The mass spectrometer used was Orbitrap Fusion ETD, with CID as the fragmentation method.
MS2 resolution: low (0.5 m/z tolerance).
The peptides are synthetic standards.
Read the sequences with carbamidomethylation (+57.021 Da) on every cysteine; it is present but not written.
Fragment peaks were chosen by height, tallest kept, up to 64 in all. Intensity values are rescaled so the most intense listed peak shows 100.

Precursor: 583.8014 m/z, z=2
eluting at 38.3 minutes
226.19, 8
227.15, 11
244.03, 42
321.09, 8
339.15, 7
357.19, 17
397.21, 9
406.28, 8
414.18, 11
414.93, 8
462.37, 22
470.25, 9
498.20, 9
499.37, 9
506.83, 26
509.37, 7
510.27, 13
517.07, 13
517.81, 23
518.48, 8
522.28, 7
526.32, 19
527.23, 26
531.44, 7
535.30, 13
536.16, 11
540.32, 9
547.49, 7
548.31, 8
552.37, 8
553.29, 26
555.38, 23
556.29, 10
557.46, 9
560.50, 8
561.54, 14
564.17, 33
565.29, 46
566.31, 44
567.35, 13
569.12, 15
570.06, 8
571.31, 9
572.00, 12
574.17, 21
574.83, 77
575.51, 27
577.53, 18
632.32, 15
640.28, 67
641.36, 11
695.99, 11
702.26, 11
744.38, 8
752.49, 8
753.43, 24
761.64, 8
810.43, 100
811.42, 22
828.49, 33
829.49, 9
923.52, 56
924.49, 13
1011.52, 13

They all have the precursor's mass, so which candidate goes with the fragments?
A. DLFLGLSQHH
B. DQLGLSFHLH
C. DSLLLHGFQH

Option: B; peptide: DQLGLSFHLH. Matches among the b and y ions: 2 for A, 15 for B and 2 for C.

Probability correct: 99%
Peak annotations:
406.28	y3 +HLH
553.29	y4 +F
640.28	y5 +S
753.43	y6 +L
810.43	y7 +G
923.52	y8 +L
462.37	y8++
526.32	y9++ +Q
244.03	b2 +DQ
357.19	b3 +L
414.18	b4 +G
527.23	b5 +L
1011.52	b9
535.30	y4-H2O
227.15	b2-NH3
339.15	b3-H2O
397.21	b4-NH3
509.37	b5-H2O
510.27	b5-NH3
744.38	b7-NH3
574.83	precursor-H2O++
641.36	y5 isotope
811.42	y7 isotope
924.49	y8 isotope